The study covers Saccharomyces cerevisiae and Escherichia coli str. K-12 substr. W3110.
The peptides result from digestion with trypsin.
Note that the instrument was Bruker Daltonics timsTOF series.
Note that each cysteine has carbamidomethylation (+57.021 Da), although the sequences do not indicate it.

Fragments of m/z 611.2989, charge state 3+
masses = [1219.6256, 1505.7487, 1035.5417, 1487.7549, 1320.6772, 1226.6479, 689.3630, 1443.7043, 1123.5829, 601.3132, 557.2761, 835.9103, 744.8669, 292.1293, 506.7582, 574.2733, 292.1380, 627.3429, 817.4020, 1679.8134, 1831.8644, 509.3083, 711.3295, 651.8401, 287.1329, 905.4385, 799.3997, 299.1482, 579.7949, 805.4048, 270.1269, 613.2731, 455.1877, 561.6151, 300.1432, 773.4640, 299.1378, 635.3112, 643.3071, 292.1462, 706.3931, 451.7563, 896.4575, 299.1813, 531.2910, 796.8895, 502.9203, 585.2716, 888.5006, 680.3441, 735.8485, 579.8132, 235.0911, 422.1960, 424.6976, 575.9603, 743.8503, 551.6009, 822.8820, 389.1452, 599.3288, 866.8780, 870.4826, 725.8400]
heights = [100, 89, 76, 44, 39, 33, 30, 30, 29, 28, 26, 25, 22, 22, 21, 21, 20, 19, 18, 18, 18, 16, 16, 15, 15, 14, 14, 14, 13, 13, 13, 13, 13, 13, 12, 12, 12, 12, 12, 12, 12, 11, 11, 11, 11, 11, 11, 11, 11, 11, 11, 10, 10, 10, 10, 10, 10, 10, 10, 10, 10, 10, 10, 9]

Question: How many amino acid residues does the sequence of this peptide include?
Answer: 16 residues.

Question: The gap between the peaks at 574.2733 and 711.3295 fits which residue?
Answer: Gap: 137.0562 | Match: histidine (H) | Residue mass: 137.0589

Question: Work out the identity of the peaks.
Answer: 235.0911 -> y2 +TD, 574.2733 -> y5 +PEL, 711.3295 -> y6 +H, 1035.5417 -> y9 +PVK, 1219.6256 -> y11 +PS, 1320.6772 -> y12 +T, 689.3630 -> y13^2+ +G, 1505.7487 -> y14 +Q, 455.1877 -> b3 +YYQ, 799.3997 -> b14^2+, 601.3132 -> y11-18^2+, 651.8401 -> y12-18^2+, 680.3441 -> y13-18^2+, 1487.7549 -> y14-18, 744.8669 -> y14-17^2+, 299.1378 -> a2, 287.1329 -> internal-QGT, 292.1293 -> internal-YQ, 509.3083 -> internal-PSPVK

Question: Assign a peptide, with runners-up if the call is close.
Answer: YYQGTPSPVKHPELTD, very strong

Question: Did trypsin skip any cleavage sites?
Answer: 1 missed, following K10.

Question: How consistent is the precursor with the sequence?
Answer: Taking 611.3002 as the calculated m/z, the error equals -2.2 ppm.